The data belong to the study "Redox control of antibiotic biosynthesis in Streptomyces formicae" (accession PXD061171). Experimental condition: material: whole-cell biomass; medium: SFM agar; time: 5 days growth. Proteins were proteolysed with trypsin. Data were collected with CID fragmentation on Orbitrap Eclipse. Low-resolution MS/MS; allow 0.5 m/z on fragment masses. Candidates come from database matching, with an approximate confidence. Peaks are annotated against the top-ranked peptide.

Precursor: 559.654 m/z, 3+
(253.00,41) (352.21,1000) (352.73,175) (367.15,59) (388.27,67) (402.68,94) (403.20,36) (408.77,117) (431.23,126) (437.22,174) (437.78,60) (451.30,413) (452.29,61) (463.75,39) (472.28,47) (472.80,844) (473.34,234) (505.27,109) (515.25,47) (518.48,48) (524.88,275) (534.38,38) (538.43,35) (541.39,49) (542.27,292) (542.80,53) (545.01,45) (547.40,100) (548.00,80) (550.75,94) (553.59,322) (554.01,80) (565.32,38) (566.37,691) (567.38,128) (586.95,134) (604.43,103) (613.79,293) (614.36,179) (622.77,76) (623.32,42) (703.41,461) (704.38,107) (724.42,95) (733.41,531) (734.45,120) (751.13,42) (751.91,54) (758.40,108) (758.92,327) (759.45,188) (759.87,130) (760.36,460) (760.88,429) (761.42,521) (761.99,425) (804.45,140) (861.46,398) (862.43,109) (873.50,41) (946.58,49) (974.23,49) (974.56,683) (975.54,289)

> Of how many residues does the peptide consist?
Length: 10 residues.

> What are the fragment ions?
m/z 451.30: y1 +K[TMTpro]
m/z 566.37: y2 +D
m/z 703.41: y3 +H
m/z 352.21: y3(2+)
m/z 408.77: y4(2+) +L
m/z 873.50: y5 +G
m/z 437.22: y5(2+)
m/z 472.80: y6(2+) +A
m/z 586.95: y8(2+) +VE
m/z 505.27: b2 +[TMTpro]-AE
m/z 604.43: b3 +V
m/z 733.41: b4 +E
m/z 804.45: b5 +A
m/z 402.68: b5(2+)
m/z 861.46: b6 +G
m/z 431.23: b6(2+)
m/z 974.56: b7 +L
m/z 613.79: b9(2+) +HD
m/z 463.75: y6-H2O(2+)
m/z 547.40: b8-H2O(2+)
m/z 553.59: precursor-H2O(3+)
m/z 452.29: y1 13C
m/z 567.38: y2 13C
m/z 704.38: y3 13C
m/z 734.45: b4 13C
m/z 862.43: b6 13C
m/z 975.54: b7 13C

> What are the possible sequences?
* [TMTpro]-AEVEAGLHDK[TMTpro] [high, 99%]